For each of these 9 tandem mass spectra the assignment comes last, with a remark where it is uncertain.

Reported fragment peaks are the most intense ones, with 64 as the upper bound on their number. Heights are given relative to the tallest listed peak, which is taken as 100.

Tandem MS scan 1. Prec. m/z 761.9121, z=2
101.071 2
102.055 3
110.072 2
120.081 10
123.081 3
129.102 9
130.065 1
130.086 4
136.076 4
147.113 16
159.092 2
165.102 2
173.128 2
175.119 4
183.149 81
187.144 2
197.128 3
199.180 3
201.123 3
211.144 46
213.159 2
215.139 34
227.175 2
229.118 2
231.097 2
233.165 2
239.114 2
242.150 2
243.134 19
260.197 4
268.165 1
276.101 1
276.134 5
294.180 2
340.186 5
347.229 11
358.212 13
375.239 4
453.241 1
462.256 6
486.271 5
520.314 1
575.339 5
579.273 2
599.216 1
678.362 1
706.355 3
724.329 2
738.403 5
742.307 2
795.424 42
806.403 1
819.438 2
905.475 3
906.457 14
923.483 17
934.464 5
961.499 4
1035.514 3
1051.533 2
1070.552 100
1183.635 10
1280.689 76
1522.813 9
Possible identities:
- LEPIFQGYIDSLK (prob. 0.99)
Calculated monoisotopic mass: 1521.8079 Da
Bonds covered: 11 of 12
Fragment assignments: 101.07: imm. Q, 102.06: imm. E, 120.08: imm. F, 129.10: y(1)-H2O, 130.09: y(1)-NH3, 136.08: imm. Y, 147.11: y(1), 173.13: internal SL-CO, 183.15: internal PI-CO, 201.12: internal SL, 211.14: internal PI, 215.14: a(2), 229.12: internal ID, 243.13: b(2), 260.20: y(2), 276.13: internal FQ, 340.19: b(3), 347.23: y(3), 358.21: internal PIF, 453.24: y(8)-H2O^2, 462.26: y(4), 486.27: internal PIFQ, 575.34: y(5), 706.36: internal PIFQGY, 738.40: y(6), 795.42: y(7), 905.48: y(8)-H2O, 906.46: y(8)-NH3, 923.48: y(8), 1070.55: y(9), 1183.64: y(10), 1280.69: y(11), 1522.81: parent

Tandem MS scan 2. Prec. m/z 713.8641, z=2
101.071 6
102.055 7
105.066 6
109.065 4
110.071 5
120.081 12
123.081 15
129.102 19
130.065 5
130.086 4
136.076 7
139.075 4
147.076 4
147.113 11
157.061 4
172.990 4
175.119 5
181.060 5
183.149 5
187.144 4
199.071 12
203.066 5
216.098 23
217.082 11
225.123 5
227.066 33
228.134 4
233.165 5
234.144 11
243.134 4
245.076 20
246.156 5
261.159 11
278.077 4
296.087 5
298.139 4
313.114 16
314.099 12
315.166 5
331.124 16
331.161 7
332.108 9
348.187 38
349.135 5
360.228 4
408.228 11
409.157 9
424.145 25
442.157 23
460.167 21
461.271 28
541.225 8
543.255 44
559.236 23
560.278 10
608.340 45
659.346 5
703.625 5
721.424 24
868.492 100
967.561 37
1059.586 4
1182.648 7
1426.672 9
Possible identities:
- (+42.01)-SDSQVFLFLNSK (prob. 0.85)
Calculated monoisotopic mass: 1425.7140 Da
Bonds covered: 10 of 11
Fragment assignments: 101.07: imm. Q, 102.06: a(1), 120.08: imm. F, 129.10: y(1)-H2O, 130.09: y(1)-NH3, 147.11: y(1), 203.07: internal DS, 216.10: internal SQ, 217.08: a(2), 227.07: b(2)-H2O, 228.13: internal QV, 233.17: internal FL-CO, 234.14: y(2), 245.08: b(2), 261.16: internal FL, 313.11: internal DSQ-H2O, 314.10: b(3)-H2O, 315.17: internal SQV, 331.12: internal DSQ, 331.16: y(3)-NH3, 332.11: b(3), 348.19: y(3), 360.23: internal VFL, 408.23: internal FLF, 442.16: b(4)-H2O, 460.17: b(4), 461.27: y(4), 541.23: b(5)-H2O, 559.24: b(5), 608.34: y(5), 721.42: y(6), 868.49: y(7), 967.56: y(8), 1182.65: y(10)

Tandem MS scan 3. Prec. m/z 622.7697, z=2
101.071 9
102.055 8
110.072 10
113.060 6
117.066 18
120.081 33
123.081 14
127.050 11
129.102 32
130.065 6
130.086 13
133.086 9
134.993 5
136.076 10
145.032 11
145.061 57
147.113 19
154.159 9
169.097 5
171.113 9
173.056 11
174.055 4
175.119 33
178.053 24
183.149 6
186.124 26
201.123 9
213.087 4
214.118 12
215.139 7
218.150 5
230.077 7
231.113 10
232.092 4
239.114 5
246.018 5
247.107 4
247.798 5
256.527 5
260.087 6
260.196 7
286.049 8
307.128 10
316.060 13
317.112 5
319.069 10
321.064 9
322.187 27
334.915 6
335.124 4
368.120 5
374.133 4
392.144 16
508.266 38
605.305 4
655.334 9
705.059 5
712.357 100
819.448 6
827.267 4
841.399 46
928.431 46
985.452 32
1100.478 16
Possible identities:
- SGN(+0.98)GSEGFWFR (prob. 0.99)
Calculated monoisotopic mass: 1243.5258 Da
Bonds covered: 9 of 10
Fragment assignments: 102.06: imm. E, 117.07: a(2), 120.08: imm. F, 127.05: b(2)-H2O, 145.06: b(2), 173.06: internal GN(+0.98), 175.12: y(1), 230.08: internal GN(+0.98)G, 232.09: a(3), 260.09: b(3), 317.11: b(4), 322.19: y(2), 508.27: y(3), 655.33: y(4), 712.36: y(5), 841.40: y(6), 928.43: y(7), 985.45: y(8), 1100.48: y(9)

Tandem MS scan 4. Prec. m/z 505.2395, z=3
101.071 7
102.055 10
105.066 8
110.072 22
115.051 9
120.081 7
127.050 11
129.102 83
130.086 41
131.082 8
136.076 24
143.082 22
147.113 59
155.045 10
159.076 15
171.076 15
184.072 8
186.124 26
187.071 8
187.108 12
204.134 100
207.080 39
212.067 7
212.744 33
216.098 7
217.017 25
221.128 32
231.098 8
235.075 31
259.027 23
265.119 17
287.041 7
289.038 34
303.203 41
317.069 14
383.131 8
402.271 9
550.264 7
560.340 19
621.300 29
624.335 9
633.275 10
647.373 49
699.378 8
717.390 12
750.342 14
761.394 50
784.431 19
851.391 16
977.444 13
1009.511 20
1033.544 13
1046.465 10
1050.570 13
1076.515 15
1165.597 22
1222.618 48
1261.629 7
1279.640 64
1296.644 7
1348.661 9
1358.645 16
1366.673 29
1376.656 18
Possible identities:
- M(+15.99)SGGDH(+15.99)IHSGTVVGK (prob. 0.70)
Fragment assignments: 110.07: imm. H, 115.05: internal GG, 129.10: y(1)-H2O, 130.09: y(1)-NH3, 131.08: internal GT-CO, 147.11: y(1), 159.08: internal GT, 171.08: b(2)-CH4SO, 186.12: y(2)-H2O, 187.11: y(2)-NH3, 204.13: y(2), 207.08: a(2), 235.08: b(2), 303.20: y(3), 383.13: internal GGDH(+15.99), 402.27: y(4), 560.34: y(6), 647.37: y(7), 784.43: y(8), 1033.54: y(10)-NH3, 1050.57: y(10), 1165.60: y(11), 1222.62: y(12), 1261.63: y(13)-H2O, 1279.64: y(13), 1348.66: y(14)-H2O, 1366.67: y(14)

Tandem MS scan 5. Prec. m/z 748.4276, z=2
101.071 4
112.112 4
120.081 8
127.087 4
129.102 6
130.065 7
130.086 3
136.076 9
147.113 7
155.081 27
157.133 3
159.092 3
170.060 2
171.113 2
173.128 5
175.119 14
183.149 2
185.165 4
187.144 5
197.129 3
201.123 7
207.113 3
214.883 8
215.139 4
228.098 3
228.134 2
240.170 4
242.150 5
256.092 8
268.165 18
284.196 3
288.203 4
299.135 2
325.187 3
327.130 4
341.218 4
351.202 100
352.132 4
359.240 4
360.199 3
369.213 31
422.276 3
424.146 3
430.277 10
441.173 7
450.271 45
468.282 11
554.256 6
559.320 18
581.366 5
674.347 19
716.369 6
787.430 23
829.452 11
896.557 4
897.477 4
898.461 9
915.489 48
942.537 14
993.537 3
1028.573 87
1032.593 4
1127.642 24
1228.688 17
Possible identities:
- (+26.02)-AGITVIQIDEAALR (prob. 0.90)
Calculated monoisotopic mass: 1494.8406 Da
Bonds covered: 12 of 13
Fragment assignments: 101.07: imm. Q, 127.09: a(2), 155.08: b(2), 171.11: internal GI, 173.13: internal TV-CO, 175.12: y(1), 187.14: internal IT-CO, 197.13: internal IT-H2O, 201.12: internal TV, 215.14: internal IT, 240.17: a(3), 242.15: internal IQ, 268.17: b(3), 288.20: y(2), 341.22: a(4), 351.20: b(4)-H2O, 359.24: y(3), 369.21: b(4), 430.28: y(4), 450.27: b(5)-H2O, 468.28: b(5), 559.32: y(5), 581.37: b(6), 674.35: y(6), 787.43: y(7), 897.48: y(8)-H2O, 898.46: y(8)-NH3, 915.49: y(8), 1028.57: y(9), 1127.64: y(10), 1228.69: y(11)

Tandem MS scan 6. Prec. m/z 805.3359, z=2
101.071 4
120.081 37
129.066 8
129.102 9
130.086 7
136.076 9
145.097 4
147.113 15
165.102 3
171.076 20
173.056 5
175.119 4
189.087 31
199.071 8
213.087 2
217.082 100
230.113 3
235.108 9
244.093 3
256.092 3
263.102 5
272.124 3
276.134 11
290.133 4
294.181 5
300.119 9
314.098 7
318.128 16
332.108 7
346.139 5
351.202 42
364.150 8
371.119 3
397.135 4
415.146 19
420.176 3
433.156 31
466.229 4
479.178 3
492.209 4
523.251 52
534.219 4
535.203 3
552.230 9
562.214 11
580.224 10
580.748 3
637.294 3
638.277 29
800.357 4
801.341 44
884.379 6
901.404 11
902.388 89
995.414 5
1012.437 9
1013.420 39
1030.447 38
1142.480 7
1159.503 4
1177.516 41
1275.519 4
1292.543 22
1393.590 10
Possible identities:
- TDTDFQTYN(+0.98)GDGFK (prob. 0.99)
Calculated monoisotopic mass: 1608.6580 Da
Bonds covered: 12 of 13
Fragment assignments: 101.07: imm. Q, 120.08: imm. F, 129.10: y(1)-H2O, 130.09: y(1)-NH3, 136.08: imm. Y, 147.11: y(1), 173.06: internal N(+0.98)G, 189.09: a(2), 199.07: b(2)-H2O, 217.08: b(2), 230.11: internal QT, 235.11: internal DF-CO, 263.10: internal DF, 276.13: internal FQ, 290.13: a(3), 294.18: y(2), 300.12: b(3)-H2O, 314.10: internal DTD-H2O, 318.13: b(3), 332.11: internal DTD, 346.14: internal TDF-H2O, 351.20: y(3), 364.15: internal TDF, 415.15: b(4)-H2O, 433.16: b(4), 466.23: y(4), 479.18: internal DTDF, 492.21: internal TDFQ, 523.25: y(5), 552.23: a(5), 562.21: b(5)-H2O, 580.22: b(5), 580.75: y(10)-NH3^2, 638.28: y(6), 801.34: y(7), 884.38: y(8)-H2O, 902.39: y(8), 1012.44: y(9)-H2O, 1013.42: y(9)-NH3, 1030.45: y(9), 1159.50: y(10)-H2O, 1177.52: y(10), 1275.52: y(11)-NH3, 1292.54: y(11), 1393.59: y(12)

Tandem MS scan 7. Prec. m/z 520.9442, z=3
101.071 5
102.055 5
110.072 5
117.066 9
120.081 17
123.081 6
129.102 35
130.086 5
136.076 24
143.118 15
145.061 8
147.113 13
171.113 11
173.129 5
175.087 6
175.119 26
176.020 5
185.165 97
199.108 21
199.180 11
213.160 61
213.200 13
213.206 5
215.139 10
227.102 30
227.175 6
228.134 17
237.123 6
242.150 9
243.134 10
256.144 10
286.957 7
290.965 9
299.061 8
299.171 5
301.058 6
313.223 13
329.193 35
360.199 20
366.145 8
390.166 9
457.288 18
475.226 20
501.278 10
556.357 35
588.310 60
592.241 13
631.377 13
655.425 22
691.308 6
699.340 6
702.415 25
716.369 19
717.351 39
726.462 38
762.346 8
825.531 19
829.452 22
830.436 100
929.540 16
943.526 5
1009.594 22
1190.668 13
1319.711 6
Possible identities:
- GSPEYW(+15.99)VAVVKPGR (prob. 0.70)
Fragment assignments: 102.06: imm. E, 117.07: a(2), 136.08: imm. Y, 145.06: b(2), 175.12: y(1), 329.19: y(3), 390.17: internal PEY, 457.29: y(4), 556.36: y(5), 592.24: internal PEYW(+15.99), 655.43: y(6), 691.31: internal PEYW(+15.99)V, 726.46: y(7), 762.35: internal PEYW(+15.99)VA, 825.53: y(8), 1190.67: y(10), 1319.71: y(11)

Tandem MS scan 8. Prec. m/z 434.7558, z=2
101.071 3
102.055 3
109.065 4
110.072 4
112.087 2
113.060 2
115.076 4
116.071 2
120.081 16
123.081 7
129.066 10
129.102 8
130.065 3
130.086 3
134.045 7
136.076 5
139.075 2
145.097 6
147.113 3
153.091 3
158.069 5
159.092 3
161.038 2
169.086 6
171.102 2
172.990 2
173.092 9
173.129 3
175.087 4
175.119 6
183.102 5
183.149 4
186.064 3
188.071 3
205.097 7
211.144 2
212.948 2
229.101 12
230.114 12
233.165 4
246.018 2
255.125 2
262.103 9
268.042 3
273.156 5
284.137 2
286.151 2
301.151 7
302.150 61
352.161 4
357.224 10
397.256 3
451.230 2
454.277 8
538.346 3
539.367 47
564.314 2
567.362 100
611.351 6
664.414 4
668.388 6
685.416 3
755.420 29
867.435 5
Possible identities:
- ISRPLPW (prob. 0.99)
Calculated monoisotopic mass: 867.4967 Da
Bonds covered: 6 of 6
Fragment assignments: 112.09: imm. R-NH3, 159.09: imm. W, 173.13: a(2), 183.15: internal PL-CO, 205.10: y(1), 211.14: internal PL, 284.14: y(2)-H2O, 302.15: y(2), 357.22: b(3), 454.28: b(4), 539.37: a(5), 567.36: b(5), 664.41: b(6), 668.39: y(5), 755.42: y(6)

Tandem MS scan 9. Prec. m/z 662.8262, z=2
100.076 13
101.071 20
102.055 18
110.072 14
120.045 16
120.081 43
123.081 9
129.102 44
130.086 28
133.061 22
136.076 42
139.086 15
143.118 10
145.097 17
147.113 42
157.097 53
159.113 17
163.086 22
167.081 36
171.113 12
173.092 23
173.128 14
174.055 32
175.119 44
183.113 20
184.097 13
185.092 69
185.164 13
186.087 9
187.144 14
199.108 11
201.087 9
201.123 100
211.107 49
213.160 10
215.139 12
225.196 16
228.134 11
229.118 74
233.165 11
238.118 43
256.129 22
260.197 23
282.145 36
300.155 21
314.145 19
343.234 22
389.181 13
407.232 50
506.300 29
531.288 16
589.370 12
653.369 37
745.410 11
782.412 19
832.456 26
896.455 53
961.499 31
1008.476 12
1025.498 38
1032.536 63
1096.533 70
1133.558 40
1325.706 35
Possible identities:
- (+26.02)-TTAENEFVM(+15.99)LK (prob. 0.85)
Calculated monoisotopic mass: 1323.6381 Da
Bonds covered: 9 of 10
Fragment assignments: 100.08: a(1), 102.06: imm. E, 120.08: imm. F, 129.10: y(1)-H2O, 130.09: y(1)-NH3, 145.10: internal TA-CO, 147.11: y(1), 173.09: internal TA, 201.09: internal AE, 201.12: a(2), 211.11: b(2)-H2O, 229.12: b(2), 260.20: y(2), 282.15: b(3)-H2O, 300.16: b(3), 343.23: y(3)-CH4SO, 407.23: y(3), 506.30: y(4), 589.37: y(5)-CH4SO, 653.37: y(5), 782.41: y(6), 832.46: y(7)-CH4SO, 896.46: y(7), 961.50: y(8)-CH4SO, 1008.48: y(8)-NH3, 1025.50: y(8), 1032.54: y(9)-CH4SO, 1096.53: y(9)

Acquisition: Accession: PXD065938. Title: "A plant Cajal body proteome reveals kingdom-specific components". The sample analysed here came from Nicotiana benthamiana. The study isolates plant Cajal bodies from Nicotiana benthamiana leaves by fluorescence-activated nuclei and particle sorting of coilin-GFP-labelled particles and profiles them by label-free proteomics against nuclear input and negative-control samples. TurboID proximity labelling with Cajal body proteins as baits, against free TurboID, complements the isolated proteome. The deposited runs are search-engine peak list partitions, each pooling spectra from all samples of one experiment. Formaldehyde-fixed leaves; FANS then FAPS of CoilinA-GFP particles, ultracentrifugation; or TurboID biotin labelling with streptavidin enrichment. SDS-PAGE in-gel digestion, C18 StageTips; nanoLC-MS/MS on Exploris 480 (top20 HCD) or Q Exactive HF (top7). enzyme=trypsin. Fragment peaks have been charge-reduced to 1+ wherever their charge could be determined.